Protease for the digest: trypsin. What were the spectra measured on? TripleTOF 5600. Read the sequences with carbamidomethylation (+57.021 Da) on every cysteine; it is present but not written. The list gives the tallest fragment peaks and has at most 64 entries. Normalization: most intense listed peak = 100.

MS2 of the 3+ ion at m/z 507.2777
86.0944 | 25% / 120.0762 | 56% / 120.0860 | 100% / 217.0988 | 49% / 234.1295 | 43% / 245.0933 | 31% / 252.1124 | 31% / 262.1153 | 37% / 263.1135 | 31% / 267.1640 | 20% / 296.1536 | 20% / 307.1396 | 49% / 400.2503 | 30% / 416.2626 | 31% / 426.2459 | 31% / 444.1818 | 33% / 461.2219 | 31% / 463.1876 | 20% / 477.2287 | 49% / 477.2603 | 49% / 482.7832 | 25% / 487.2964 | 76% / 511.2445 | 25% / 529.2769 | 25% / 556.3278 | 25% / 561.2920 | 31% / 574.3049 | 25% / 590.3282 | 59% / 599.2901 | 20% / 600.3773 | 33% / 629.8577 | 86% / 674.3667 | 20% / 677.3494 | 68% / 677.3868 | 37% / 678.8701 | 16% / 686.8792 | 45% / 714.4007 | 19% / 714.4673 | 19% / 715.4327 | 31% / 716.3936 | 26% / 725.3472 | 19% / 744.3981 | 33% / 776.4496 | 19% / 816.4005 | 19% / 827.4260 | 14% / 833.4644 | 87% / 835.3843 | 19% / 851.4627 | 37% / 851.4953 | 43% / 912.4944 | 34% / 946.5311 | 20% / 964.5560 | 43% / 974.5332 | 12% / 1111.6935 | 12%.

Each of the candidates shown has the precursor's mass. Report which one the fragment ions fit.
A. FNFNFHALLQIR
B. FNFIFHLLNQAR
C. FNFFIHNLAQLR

Choice C, FNFFIHNLAQLR.

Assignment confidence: secure, 99%
Matched peaks: 416.2626: y3, 487.2964: y4, 600.3773: y5, 851.4953: y7, 426.2459: y7++, 964.5560: y8, 482.7832: y8++, 556.3278: y9++, 629.8577: y10++, 686.8792: y11++, 262.1153: b2, 245.0933: b2-NH3, 86.0944: immonium L/I